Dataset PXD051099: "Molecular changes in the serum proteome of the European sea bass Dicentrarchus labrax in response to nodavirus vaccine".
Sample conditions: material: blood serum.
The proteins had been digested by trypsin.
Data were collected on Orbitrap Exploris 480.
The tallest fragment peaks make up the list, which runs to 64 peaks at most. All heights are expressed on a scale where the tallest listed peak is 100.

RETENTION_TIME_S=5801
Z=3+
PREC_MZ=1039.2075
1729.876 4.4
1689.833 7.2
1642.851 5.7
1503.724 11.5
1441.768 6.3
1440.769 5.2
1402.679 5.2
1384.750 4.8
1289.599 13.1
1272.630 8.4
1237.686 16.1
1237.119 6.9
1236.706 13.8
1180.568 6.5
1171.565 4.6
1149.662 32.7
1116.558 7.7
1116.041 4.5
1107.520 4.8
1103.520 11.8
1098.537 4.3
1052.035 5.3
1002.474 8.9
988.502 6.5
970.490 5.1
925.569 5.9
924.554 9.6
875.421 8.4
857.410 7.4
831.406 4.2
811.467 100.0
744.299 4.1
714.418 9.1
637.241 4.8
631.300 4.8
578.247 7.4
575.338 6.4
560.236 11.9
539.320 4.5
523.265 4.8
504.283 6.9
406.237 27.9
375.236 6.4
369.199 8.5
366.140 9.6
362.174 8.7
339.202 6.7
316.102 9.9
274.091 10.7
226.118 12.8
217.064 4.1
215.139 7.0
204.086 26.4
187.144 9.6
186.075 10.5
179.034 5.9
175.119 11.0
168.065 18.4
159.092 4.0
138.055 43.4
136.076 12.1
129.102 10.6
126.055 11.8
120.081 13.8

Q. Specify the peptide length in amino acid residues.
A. 31 residues.

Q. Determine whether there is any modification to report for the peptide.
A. Yes, this peptide carries oxidation on M3.

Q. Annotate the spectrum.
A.
175.119 y1 +R
375.236 y3 +TV
504.283 y4 +E
714.418 y6 +PI
811.467 y7 +P
406.237 y7²⁺
924.554 y8 +L
1149.662 y10 +PQ
575.338 y10²⁺
1236.706 y11 +S
1440.769 y13 +GF
215.139 b2 +TI
362.174 b3 +M[Oxidation]
578.247 b5 +SE
875.421 b8 +PTV
988.502 b9 +I
1116.558 b11 +GA
560.236 b5-H2O
857.410 b8-H2O
970.490 b9-H2O
1098.537 b11-H2O
187.144 a2
226.118 PQ internal
339.202 PQL internal
539.320 PTVIGA internal
120.081 F immonium
1441.768 y13 13C

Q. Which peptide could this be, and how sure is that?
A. TIM[Oxidation]SEPTVIGAIASSGGSGFSPQLPPIETVR (0.99)

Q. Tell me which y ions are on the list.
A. y1, y3, y4, y6, y7, y8, y10, y11 and y13.

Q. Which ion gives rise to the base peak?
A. The peak at m/z 811.467 is the ion y7, which here means the last 7 residues (PPIETVR), charge 1+.

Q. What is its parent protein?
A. Alpha-2-macroglobulin (A0A8P4KQB8), residues 670 to 700; the same sequence is also encoded elsewhere (other genes: 3).

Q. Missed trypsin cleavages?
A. There are none.